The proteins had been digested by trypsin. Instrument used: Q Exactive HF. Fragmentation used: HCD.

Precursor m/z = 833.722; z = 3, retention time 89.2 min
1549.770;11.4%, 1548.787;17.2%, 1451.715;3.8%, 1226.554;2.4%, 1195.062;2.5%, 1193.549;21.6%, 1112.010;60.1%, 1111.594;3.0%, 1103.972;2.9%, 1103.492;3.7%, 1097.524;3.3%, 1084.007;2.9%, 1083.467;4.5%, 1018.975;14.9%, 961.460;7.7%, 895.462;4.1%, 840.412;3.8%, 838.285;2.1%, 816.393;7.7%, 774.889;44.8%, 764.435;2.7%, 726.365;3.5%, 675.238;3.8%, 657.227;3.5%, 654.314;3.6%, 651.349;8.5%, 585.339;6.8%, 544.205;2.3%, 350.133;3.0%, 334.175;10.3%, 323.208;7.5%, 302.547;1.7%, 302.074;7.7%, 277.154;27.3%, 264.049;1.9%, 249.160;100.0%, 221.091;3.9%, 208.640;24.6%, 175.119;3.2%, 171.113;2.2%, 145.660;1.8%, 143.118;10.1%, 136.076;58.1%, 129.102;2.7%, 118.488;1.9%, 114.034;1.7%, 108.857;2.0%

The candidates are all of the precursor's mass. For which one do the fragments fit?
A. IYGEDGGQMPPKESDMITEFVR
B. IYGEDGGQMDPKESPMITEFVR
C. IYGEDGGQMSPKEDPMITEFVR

Option: A; peptide: IYGEDGGQMPPKESDMITEFVR. The matched b and y ions number 17 for A, 13 for B and 13 for C.

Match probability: 0.99
Annotation:
- 175.119: y1
- 651.349: y5
- 764.435: y6
- 895.462: y7
- 1097.524: y9
- 1226.554: y10
- 1451.715: y12
- 726.365: y12++
- 1548.787: y13
- 774.889: y13++
- 840.412: y14++
- 961.460: y17++
- 1018.975: y18++
- 1112.010: y20++
- 1193.549: y21++
- 277.154: b2
- 334.175: b3
- 1103.492: y20-NH3++
- 249.160: a2
- 221.091: int YG
- 323.208: int PPK
- 350.133: int YGE
- 654.314: int PPKESD
- 136.076: imm Y